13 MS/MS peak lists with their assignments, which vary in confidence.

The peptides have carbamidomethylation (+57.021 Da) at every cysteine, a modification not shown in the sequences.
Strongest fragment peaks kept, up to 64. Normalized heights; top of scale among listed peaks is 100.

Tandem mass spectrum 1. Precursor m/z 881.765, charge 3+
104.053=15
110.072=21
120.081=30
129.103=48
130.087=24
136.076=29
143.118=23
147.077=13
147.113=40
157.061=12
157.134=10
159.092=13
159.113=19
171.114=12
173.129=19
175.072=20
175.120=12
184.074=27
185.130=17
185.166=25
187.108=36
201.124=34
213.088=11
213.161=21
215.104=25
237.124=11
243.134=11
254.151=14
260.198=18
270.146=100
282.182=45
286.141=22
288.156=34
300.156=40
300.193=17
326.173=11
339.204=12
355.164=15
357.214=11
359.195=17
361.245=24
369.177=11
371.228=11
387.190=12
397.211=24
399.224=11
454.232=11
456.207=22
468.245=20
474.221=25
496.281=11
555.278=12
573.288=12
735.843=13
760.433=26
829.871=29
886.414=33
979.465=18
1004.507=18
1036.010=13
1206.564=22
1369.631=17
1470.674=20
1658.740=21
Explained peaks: y1 +K at 147.113, y2 +L at 260.198, y3 +T at 361.245, y6 +RQD at 760.433, y8 +ED at 1004.507, y10 +SD at 1206.564, y11 +Y at 1369.631, y12 +T at 1470.674, y12^2+ at 735.843, y14 +GM at 1658.740, y14^2+ at 829.871, y15^2+ +I at 886.414, y17^2+ +SV at 979.465, y18^2+ +L at 1036.010, b2 +SS at 175.072, b3 +L at 288.156, b4 +A at 359.195, b5 +D at 474.221, b6 +V at 573.288, y1-H2O at 129.103, y1-NH3 at 130.087, b2-H2O at 157.061, b3-H2O at 270.146, b5-H2O at 456.207, b6-H2O at 555.278, a2 at 147.077, int. IG-CO at 143.118, int. LA-CO at 157.134, int. SV-CO at 159.113, int. IG at 171.114, int. SL-CO at 173.129, int. LA at 185.130, int. VL-CO at 185.166, int. SV at 187.108, int. SL at 201.124, int. VL at 213.161, int. DV at 215.104, int. VLS-H2O at 282.182, int. ADV at 286.141, int. LAD at 300.156, int. VLS at 300.193, int. SVIG at 357.214, int. SLAD at 387.190, int. LADV at 399.224, imm M at 104.053, imm Y at 136.076
Best candidate: SSLADVLSVIGMTYSDEDRQDTLK [99%]
Modified residues: none | Theoretical neutral mass: 2642.2745 Da | Protein's organism: Neurospora crassa | Order not fixed by the main ion series: S8-V9, G11-M12, S15-D16, E17-D18, R19-D21

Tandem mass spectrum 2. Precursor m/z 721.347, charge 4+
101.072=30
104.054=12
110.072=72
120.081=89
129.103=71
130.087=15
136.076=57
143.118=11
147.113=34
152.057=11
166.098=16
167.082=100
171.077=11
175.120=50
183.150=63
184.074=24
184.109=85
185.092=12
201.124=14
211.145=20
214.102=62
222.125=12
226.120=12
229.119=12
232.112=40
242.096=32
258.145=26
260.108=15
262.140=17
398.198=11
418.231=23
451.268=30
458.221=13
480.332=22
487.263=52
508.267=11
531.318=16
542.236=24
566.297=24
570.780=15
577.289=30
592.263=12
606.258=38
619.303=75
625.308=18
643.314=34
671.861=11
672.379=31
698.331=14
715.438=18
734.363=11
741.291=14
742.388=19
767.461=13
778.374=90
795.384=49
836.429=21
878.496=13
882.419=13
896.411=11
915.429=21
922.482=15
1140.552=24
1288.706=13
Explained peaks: y1 +R at 175.120, y3 +IY at 451.268, y4 +D at 566.297, y6 +PD at 778.374, y7 +H at 915.429, y7^2+ at 458.221, y9 +PQ at 1140.552, y9^2+ at 570.780, y10^2+ +P at 619.303, b2 +QM at 260.108, b2-H2O at 242.096, a1 at 101.072, a2 at 232.112, int. PILR at 480.332, imm M at 104.054, imm H at 110.072, imm Y at 136.076
Best candidate: QMPILRPPTQTGGTS[Phospho]PPQHPDDIYR [35%]; or QMPILRPPTQT[Phospho]GGTSPPQHPDDIYR [25%]; or QMPILRPPT[Phospho]QTGGTSPPQHPDDIYR [25%]; or QMPILRPPTQTGGT[Phospho]SPPQHPDDIYR [5%]
Positional isomers that this scan does not fully resolve.
Protein's organism: Neurospora crassa

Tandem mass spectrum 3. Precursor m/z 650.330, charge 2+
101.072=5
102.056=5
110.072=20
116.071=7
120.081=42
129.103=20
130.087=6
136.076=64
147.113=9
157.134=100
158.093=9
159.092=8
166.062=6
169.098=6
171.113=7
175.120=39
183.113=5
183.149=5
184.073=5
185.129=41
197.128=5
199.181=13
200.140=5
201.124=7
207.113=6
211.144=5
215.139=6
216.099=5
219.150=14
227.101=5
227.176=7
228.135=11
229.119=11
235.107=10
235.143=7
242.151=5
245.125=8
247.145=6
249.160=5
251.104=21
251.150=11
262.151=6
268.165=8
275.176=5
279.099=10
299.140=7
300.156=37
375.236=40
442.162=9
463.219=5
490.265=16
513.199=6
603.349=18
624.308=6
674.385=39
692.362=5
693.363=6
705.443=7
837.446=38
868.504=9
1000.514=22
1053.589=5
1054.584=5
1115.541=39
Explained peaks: y1 +R at 175.120, y2 +S at 262.151, y3 +L at 375.236, y4 +D at 490.265, y5 +L at 603.349, y6 +A at 674.385, y7 +Y at 837.446, y8 +Y at 1000.514, y9 +D at 1115.541, b2 +AI at 185.129, b3 +D at 300.156, b4 +Y at 463.219, y1-NH3 at 158.093, y2-NH3 at 245.125, a2 at 157.134, int. LS-H2O at 183.113, int. LS at 201.124, int. YA-CO at 207.113, int. ID at 229.119, int. YA at 235.107, int. DY-CO at 251.104, int. DY at 279.099, int. DYY at 442.162, int. DYYA at 513.199, imm Y at 136.076
Best candidate: AIDYYALDLSR [99%]
Modified residues: none | Theoretical neutral mass: 1298.6507 Da | Protein's organism: Neurospora crassa | Order not fixed by the main ion series: A1-I2

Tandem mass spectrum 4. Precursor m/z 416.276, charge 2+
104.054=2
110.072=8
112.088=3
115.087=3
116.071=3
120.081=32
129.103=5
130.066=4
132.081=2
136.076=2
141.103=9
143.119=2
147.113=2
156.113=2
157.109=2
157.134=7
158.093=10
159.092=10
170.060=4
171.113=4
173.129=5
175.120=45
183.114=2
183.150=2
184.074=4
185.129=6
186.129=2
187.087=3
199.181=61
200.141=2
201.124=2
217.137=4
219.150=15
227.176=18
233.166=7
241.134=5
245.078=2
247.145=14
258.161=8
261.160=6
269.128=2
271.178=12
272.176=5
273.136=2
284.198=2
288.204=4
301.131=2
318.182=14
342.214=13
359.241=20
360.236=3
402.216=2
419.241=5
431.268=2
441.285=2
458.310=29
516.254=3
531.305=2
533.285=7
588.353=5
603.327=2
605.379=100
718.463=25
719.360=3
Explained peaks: y1 +R at 175.120, y2 +L at 288.204, y3 +A at 359.241, y4 +V at 458.310, y5 +F at 605.379, y6 +L at 718.463, b2 +IL at 227.176, y1-H2O at 157.109, y1-NH3 at 158.093, y2-NH3 at 271.178, y3-NH3 at 342.214, y4-NH3 at 441.285, y5-NH3 at 588.353, a2 at 199.181, int. VA-CO at 143.119, int. AL-CO at 157.134, int. VA at 171.113, int. AL at 185.129, int. FV-CO at 219.150, int. LF-CO at 233.166, int. FV at 247.145, int. LF at 261.160, int. VAL at 284.198, int. FVA at 318.182, int. LFVA at 431.268, imm R-NH3 at 112.088, imm F at 120.081
Best candidate: ILFVALR [99%]
Modified residues: none | Theoretical neutral mass: 830.5378 Da | Protein's organism: Neurospora crassa | Order not fixed by the main ion series: none

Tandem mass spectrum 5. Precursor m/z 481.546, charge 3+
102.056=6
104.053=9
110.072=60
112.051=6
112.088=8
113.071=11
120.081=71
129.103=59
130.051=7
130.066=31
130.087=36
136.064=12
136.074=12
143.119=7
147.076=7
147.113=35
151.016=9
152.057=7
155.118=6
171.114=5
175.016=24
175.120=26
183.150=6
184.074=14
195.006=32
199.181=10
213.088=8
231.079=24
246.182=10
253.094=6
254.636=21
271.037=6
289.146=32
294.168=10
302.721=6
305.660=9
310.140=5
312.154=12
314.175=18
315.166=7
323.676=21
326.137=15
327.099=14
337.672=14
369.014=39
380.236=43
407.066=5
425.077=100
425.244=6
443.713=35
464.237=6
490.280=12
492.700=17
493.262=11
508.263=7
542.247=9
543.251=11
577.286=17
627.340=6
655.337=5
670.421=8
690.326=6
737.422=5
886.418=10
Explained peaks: y1 +K at 147.113, y5 at 543.251, y6 +F at 690.326, y1-H2O at 129.103, y1-NH3 at 130.087, b5-H3PO4 at 542.247, b6-H3PO4 at 655.337, imm M at 104.053, imm H at 110.072, imm R-NH3 at 112.088, imm F at 120.081
Best candidate: GMRQS[Phospho]IFGSHDK [90%]
Modified residues: phosphorylation on S5 | Theoretical neutral mass: 1441.6173 Da | Protein's organism: Neurospora crassa | Order not fixed by the main ion series: G1-I6, G8-D11

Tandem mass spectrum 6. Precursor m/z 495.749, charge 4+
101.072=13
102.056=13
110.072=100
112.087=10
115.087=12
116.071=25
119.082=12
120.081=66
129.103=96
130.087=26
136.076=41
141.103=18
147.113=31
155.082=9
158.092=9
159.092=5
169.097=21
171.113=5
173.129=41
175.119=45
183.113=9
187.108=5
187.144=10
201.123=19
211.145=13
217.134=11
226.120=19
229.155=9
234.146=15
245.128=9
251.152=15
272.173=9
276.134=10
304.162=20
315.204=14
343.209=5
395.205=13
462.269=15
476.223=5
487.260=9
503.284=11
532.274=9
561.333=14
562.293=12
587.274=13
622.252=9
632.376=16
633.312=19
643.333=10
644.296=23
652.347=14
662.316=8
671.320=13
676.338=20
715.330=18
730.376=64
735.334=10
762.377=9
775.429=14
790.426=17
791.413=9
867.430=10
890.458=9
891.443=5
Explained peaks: y1 +R at 175.119, y2 +E at 304.162, y4 +VE at 532.274, y5 +T at 633.312, y6 +P at 730.376, y7 +H at 867.430, y11^2+ at 671.320, y1-NH3 at 158.092, y11-H2O^2+ at 662.316, imm Q at 101.072, imm E at 102.056, imm H at 110.072, imm R-NH3 at 112.087, imm F at 120.081
Best candidate: VQDKPAPFTEHPTVEER [90%]
Modified residues: none | Theoretical neutral mass: 1978.9749 Da | Protein's organism: Neurospora crassa | Order not fixed by the main ion series: V1-A6, P7-E10, V14-E15

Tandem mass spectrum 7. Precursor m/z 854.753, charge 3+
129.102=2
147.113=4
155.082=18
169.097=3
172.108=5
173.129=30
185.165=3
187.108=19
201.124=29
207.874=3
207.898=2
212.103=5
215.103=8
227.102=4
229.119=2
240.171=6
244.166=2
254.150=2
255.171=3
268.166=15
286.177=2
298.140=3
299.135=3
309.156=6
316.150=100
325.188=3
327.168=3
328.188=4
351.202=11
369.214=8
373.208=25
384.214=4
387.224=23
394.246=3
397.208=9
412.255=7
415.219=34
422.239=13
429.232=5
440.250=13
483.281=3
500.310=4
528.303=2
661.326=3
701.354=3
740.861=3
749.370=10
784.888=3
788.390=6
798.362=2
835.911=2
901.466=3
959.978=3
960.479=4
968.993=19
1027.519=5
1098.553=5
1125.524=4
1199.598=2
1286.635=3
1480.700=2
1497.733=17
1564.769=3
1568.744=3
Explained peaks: y1 +K at 147.113, y3 +PE at 373.208, y3^2+ at 187.108, y6 +GRD at 701.354, y7 +S at 788.390, y8 +I at 901.466, y15^2+ at 798.362, b2 +SL at 201.124, b3 +D at 316.150, b4 +V at 415.219, b5 +I at 528.303, y1-H2O at 129.102, y10-H3PO4 at 1027.519, y11-H3PO4 at 1098.553, y12-H3PO4 at 1199.598, y13-H3PO4 at 1286.635, y15-H3PO4 at 1497.733, y15-H3PO4^2+ at 749.370, y16-H3PO4^2+ at 784.888, y20-H3PO4^2+ at 968.993, b3-H2O at 298.140, b4-H2O at 397.208, a2 at 173.129, a4 at 387.224, a5 at 500.310, int. PG at 155.082, int. AP at 169.097, int. PN at 212.103, int. DV at 215.103, int. PE at 227.102, int. LD at 229.119, int. IPG at 268.166, int. LTA at 286.177, int. PNS at 299.135, int. LDV at 328.188, int. PGLT at 369.214, int. PGLTA at 440.250
Best candidate: SLDVIPGLTAPNSTAGS[Phospho]ISGRDPEK [95%]
Modified residues: phosphorylation on S17 | Theoretical neutral mass: 2561.2374 Da | Protein's organism: Neurospora crassa | Order not fixed by the main ion series: S1-L2, P6-A10, P11-S17, G20-D22, P23-E24

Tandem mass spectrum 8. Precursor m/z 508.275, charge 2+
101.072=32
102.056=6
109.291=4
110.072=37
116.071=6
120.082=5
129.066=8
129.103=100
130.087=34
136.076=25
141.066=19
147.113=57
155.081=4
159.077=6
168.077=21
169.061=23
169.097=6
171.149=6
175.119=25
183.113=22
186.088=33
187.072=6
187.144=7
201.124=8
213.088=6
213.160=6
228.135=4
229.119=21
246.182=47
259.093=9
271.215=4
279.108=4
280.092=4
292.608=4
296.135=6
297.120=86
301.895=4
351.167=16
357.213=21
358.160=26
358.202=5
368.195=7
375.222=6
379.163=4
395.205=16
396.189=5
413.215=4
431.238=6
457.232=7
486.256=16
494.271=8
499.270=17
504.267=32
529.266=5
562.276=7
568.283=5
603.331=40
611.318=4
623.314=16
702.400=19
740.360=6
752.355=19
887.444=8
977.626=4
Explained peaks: y1 +K at 147.113, y2 +V at 246.182, y3 +E at 375.222, y4 +E at 504.267, y5 +V at 603.331, y6 +V at 702.400, b2 +QG at 186.088, b4 +QV at 413.215, y1-H2O at 129.103, y1-NH3 at 130.087, y3-H2O at 357.213, y3-NH3 at 358.202, y4-H2O at 486.256, b2-H2O at 168.077, b2-NH3 at 169.061, b3-H2O at 296.135, b3-NH3 at 297.120, b4-H2O at 395.205, b4-NH3 at 396.189, b5-H2O at 494.271, b6-H2O at 623.314, b7-H2O at 752.355, a1 at 101.072, precursor-H2O^2+ at 499.270, int. VE-CO at 201.124, int. QV at 228.135, int. VE at 229.119, int. EE at 259.093, int. VEE at 358.160, int. VVEE at 457.232, imm E at 102.056
Best candidate: QGQVVEEVK [99%]
Modified residues: none | Theoretical neutral mass: 1014.5346 Da | Protein's organism: Neurospora crassa | Order not fixed by the main ion series: Q1-G2

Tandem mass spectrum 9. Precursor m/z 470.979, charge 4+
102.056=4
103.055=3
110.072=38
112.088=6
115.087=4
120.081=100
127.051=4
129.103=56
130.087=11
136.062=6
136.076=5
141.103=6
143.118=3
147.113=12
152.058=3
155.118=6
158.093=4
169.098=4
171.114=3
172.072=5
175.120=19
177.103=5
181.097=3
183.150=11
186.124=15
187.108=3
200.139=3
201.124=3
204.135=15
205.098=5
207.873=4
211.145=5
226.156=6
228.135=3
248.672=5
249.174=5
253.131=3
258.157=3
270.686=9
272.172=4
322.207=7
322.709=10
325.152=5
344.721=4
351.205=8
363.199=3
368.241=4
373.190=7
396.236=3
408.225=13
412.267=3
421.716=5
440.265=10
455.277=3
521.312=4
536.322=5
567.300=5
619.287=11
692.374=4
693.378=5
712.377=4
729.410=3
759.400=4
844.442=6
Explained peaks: y1 +R at 175.120, y5 at 567.300, b7^2+ at 373.190, b8^2+ +P at 421.716, y1-NH3 at 158.093, y8-H3PO4 at 844.442, b3-H2O^2+ at 187.108, imm E at 102.056, imm H at 110.072, imm R-NH3 at 112.088
Best candidate: HRPAGPEPPPT[Phospho]PPAHSR [60%]

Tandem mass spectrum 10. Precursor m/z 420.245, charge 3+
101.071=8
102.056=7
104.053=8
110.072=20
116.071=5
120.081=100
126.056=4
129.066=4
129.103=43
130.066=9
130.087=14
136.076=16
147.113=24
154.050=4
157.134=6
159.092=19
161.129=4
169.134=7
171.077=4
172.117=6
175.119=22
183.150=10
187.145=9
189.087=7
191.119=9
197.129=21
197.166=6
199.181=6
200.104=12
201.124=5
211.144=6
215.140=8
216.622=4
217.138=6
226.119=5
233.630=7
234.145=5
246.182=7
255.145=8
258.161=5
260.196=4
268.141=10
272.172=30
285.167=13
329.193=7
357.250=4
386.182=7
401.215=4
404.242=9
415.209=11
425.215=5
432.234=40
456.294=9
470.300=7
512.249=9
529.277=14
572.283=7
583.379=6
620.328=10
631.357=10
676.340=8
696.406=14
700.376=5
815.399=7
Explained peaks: y1 +K at 147.113, y2 +V at 246.182, y5 +AQW at 631.357, b2 +QR at 285.167, b3 +F at 432.234, b3^2+ at 216.622, y1-H2O at 129.103, y1-NH3 at 130.087, b2-NH3 at 268.141, b3-NH3 at 415.209, a1 at 101.071, a3 at 404.242, int. AQW at 386.182, imm F at 120.081, imm W at 159.092
Best candidate: QRFPVAQWVK [90%]
Modified residues: none | Theoretical neutral mass: 1257.6982 Da | Protein's organism: Neurospora crassa | Order not fixed by the main ion series: Q1-R2, P4-V5, A6-W8

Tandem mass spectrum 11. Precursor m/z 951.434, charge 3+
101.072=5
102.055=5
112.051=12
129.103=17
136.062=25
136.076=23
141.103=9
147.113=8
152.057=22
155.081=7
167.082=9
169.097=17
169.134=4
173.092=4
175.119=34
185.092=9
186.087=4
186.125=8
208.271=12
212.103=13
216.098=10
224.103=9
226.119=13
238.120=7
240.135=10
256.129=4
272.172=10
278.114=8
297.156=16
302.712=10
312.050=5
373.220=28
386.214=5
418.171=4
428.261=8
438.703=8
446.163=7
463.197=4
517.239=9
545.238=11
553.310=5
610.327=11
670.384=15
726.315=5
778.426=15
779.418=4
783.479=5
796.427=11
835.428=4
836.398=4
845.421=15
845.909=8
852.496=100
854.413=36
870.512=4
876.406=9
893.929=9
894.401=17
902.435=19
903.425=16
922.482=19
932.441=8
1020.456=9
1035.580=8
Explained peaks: y1 +R at 175.119, y3 +PT at 373.220, y8 at 876.406, y8^2+ at 438.703, y10 +GS at 1020.456, b3 +GGA at 186.087, b5 +YN at 463.197, y5-H3PO4 at 553.310, y6-H3PO4 at 610.327, y8-H3PO4 at 778.426, y10-H3PO4 at 922.482, y19-H3PO4^2+ at 903.425, b5-NH3 at 446.163, b6-NH3 at 545.238, int. PAG at 226.119, int. SPA-H2O at 238.120, int. SPA at 256.129, int. PAQ at 297.156, imm Q at 101.072, imm Y at 136.076
Best candidate: GGAYNVATTNPAQASSDNLGSPAGPT[Phospho]PTR [90%]
Modified residues: phosphorylation on T26 | Theoretical neutral mass: 2851.2774 Da | Protein's organism: Neurospora crassa | Order not fixed by the main ion series: G1-A3, Y4-N5, V6-L19, G20-S21, P22-T26, P27-T28

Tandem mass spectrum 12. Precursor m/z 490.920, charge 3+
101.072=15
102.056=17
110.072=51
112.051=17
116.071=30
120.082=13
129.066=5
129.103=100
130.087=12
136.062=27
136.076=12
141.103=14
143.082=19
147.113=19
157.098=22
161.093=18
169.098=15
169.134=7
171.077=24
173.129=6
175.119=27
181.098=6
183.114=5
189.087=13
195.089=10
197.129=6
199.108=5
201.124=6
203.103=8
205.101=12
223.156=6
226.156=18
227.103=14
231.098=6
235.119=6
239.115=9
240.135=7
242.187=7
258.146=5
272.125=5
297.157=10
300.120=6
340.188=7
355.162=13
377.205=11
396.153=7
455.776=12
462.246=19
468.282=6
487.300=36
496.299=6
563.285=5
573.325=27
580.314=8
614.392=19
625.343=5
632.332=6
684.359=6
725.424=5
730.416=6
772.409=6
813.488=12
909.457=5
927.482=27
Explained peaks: y1 +K at 147.113, y3 +TE at 377.205, y5 +PV at 573.325, y8 +PEQ at 927.482, b2 +ST at 189.087, y1-H2O at 129.103, y1-NH3 at 130.087, y2-H2O at 258.146, y6-NH3 at 684.359, y11-H2O^2+ at 632.332, b2-H2O at 171.077, b3-H2O at 300.120, a2 at 161.093, imm Q at 101.072, imm E at 102.056
Best candidate: STEPKPEQPVTEK at M+1 [90%]
Modified residues: none | Theoretical neutral mass: 1468.7409 Da | Order not fixed by the main ion series: S1-T2, E3-K5, P6-Q8, P9-V10, T11-E12

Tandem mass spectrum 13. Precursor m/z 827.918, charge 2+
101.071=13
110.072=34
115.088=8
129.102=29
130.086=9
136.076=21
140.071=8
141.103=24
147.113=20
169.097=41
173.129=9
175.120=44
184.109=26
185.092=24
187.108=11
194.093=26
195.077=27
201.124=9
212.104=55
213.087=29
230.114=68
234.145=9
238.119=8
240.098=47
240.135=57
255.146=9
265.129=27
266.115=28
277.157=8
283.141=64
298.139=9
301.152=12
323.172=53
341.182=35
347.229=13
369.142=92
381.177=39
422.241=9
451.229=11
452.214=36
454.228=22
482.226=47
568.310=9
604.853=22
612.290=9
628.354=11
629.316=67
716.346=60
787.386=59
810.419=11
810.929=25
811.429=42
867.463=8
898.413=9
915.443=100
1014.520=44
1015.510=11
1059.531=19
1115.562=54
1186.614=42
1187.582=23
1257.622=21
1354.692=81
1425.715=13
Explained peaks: y1 +R at 175.120, y5 at 629.316, y6 +S at 716.346, y7 +A at 787.386, y8 +Q at 915.443, y9 +V at 1014.520, y10 +T at 1115.562, y11 +A at 1186.614, y12 +A at 1257.622, y13 +P at 1354.692, y14 +A at 1425.715, b2 +QT at 230.114, b3 +A at 301.152, y5-NH3 at 612.290, y8-NH3 at 898.413, b2-H2O at 212.104, b2-NH3 at 213.087, b3-H2O at 283.141, b4-NH3 at 381.177, b5-H2O at 451.229, b5-NH3 at 452.214, a1 at 101.071, int. AP-CO at 141.103, int. AP at 169.097, int. TV-CO at 173.129, int. SP at 185.092, int. TV at 201.124, int. APA at 240.135, int. TAPA at 341.182, int. PAATVQ at 568.310
Best candidate: QTAPAATVQASPGNWR [99%]
Modified residues: none | Theoretical neutral mass: 1653.8223 Da | Protein's organism: Neurospora crassa | Order not fixed by the main ion series: Q1-T2, P12-W15

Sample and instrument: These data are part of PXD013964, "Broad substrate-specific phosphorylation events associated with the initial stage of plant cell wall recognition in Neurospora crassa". Organism(s): Neurospora crassa. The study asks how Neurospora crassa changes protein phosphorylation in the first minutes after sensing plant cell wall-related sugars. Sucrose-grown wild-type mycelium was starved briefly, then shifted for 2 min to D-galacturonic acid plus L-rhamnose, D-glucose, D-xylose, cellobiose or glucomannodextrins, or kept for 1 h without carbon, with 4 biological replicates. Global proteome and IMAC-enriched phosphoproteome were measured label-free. For digestion, trypsin was used. The peptides were measured on Q Exactive.